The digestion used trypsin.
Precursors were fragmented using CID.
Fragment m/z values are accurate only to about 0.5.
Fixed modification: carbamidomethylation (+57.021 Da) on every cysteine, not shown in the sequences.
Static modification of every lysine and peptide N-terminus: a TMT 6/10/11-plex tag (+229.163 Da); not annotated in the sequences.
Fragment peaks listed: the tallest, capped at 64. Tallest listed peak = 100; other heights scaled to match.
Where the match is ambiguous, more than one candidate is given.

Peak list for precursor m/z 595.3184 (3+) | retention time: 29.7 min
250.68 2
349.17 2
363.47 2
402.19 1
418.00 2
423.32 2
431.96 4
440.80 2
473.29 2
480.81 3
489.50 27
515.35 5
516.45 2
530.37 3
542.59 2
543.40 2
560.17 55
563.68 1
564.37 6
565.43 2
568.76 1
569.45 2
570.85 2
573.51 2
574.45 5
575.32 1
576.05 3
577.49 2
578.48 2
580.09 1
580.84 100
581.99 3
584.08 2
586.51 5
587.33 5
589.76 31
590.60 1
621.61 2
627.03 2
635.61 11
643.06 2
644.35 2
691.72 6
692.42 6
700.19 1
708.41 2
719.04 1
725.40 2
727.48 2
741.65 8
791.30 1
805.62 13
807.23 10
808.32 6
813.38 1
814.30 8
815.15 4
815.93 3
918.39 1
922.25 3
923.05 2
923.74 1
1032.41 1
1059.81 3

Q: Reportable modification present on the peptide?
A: Nope.

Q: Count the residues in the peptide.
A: A total of 12 residues.

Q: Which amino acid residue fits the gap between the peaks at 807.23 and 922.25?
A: The gap equals 115.02 and corresponds to aspartate (D), which has a residue mass of 115.03.

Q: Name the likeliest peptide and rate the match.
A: RNPQHDYELVQR (99%)

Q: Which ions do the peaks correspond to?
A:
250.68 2 ?
349.17 2 ?
363.47 2 ?
402.19 1 ?
418.00 2 ?
423.32 2 ?
431.96 4 ?
440.80 2 ?
473.29 2 ?
480.81 3 ?
489.50 27 b6++
515.35 5 y4+
516.45 2 y4+ isotope
530.37 3 y8++
542.59 2 ?
543.40 2 ?
560.17 55 ?
563.68 1 ?
564.37 6 ?
565.43 2 ?
568.76 1 ?
569.45 2 ?
570.85 2 b7++
573.51 2 ?
574.45 5 ?
575.32 1 ?
576.05 3 ?
577.49 2 ?
578.48 2 ?
580.09 1 ?
580.84 100 ?
581.99 3 ?
584.08 2 ?
586.51 5 ?
587.33 5 ?
589.76 31 ?
590.60 1 ?
621.61 2 ?
627.03 2 ?
635.61 11 b8++
643.06 2 ?
644.35 2 ?
691.72 6 ?
692.42 6 ?
700.19 1 ?
708.41 2 ?
719.04 1 ?
725.40 2 ?
727.48 2 ?
741.65 8 b10++
791.30 1 ?
805.62 13 b11++
807.23 10 y6+
808.32 6 y6+ isotope
813.38 1 ?
814.30 8 ?
815.15 4 ?
815.93 3 ?
918.39 1 ?
922.25 3 y7+
923.05 2 ?
923.74 1 ?
1032.41 1 ?
1059.81 3 ?

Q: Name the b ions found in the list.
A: b6, b7, b8, b10 and b11.